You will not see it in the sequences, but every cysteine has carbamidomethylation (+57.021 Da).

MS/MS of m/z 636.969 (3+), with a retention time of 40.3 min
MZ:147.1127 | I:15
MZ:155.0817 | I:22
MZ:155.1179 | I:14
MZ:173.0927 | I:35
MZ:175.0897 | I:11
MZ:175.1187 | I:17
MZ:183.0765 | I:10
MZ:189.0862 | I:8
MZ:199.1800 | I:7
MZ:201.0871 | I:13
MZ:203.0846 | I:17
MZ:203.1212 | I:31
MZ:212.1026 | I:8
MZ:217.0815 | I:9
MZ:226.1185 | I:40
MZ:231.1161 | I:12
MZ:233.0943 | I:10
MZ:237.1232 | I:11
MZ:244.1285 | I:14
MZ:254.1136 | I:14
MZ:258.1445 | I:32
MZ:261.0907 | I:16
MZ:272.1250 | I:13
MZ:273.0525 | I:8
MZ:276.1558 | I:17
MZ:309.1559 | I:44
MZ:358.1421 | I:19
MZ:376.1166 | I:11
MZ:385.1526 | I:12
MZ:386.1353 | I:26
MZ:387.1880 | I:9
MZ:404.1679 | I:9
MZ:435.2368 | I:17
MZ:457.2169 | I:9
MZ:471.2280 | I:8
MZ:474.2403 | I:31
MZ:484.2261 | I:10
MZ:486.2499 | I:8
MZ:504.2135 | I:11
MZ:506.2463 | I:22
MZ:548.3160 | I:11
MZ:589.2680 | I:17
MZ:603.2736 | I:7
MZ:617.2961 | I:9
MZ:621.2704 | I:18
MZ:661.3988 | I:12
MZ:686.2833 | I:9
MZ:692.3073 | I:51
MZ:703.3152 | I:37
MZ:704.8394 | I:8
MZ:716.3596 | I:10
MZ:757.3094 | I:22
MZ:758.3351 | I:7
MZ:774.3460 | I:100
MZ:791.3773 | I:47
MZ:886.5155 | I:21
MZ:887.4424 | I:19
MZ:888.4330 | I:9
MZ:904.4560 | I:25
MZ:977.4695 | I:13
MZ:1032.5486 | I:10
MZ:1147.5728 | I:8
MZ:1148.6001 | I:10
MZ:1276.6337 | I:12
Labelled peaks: y1 = 147.1127, y2 = 276.1558, y4 = 506.2463, y5 = 621.2704, y6 = 692.3073, y7 = 791.3773, y8 = 904.4560, y9 = 1032.5486, y10 = 1147.5728, y11 = 1276.6337, b2 = 201.0871, b3 = 272.1250, y2-H2O = 258.1445, y3-H2O = 387.1880, y7-NH3 = 774.3460, y8-NH3 = 887.4424, b2-H2O = 183.0765, b3-H2O = 254.1136, b4-H2O = 385.1526, b5-H2O = 484.2261, a2 = 173.0927, a3 = 244.1285, AM-CO internal = 175.0897, DT-CO internal = 189.0862, AM internal = 203.0846, MV-CO internal = 203.1212, DT internal = 217.0815, MV internal = 231.1161, ME-CO internal = 233.0943, ME internal = 261.0907, MED internal = 376.1166, MEDK internal = 504.2135
Match: EAAMVMEDKLVADTEEK (high, 99%)
Molecular formula: C79H133N19O31S2; Share of listed intensity explained: 56%; Bond coverage: 12 of 16; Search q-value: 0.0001; Protein match: Heat shock protein hsp88 (MMYC01_200975, A0A175WGF5); Species: Madurella mycetomatis

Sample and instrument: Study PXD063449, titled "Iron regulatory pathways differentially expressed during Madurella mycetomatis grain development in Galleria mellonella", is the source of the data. Species of origin: Madurella mycetomatis. Proteolytic enzyme: trypsin. Instrument: Q Exactive; fragmentation: HCD.